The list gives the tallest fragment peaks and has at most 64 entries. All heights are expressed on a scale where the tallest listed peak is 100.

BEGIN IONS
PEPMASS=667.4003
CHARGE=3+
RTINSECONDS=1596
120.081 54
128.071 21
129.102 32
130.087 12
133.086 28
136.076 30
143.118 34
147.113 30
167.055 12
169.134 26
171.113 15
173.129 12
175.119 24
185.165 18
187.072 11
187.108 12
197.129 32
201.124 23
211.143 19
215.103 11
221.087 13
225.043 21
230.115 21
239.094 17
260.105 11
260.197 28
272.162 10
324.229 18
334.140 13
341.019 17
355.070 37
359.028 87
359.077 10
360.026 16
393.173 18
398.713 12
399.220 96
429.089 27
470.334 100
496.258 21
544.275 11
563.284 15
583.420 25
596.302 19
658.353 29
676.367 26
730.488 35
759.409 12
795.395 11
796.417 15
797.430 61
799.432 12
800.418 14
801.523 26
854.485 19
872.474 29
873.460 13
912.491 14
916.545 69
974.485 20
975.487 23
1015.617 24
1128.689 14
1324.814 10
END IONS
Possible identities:
* GLTQYIPVLVDAFLPLLK - near certain
Precursor error: +1.6 ppm
Matched intensity: 42%
Bonds covered: 13 of 17
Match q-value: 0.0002
Labelled peaks: 147.113 y1+ +K, 260.197 y2+ +L, 470.334 y4+ +PL, 583.420 y5+ +L, 730.488 y6+ +F, 801.523 y7+ +A, 916.545 y8+ +D, 1015.617 y9+ +V, 1128.689 y10+ +L, 1324.814 y12+ +PV, 171.113 b2+ +GL, 272.162 b3+ +T, 563.284 b5+ +QY, 676.367 b6+ +I, 129.102 y1-H2O+, 130.087 y1-NH3+, 658.353 b6-H2O+, 854.485 b8-H2O+, 143.118 a2+, 324.229 int. LPL, 334.140 int. DAF, 120.081 imm F, 136.076 imm Y

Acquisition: Single run from the rat cardiomyoblast cell line H9c2, labelled GA. Peptides were produced with trypsin as the protease. Fragmentation = HCD.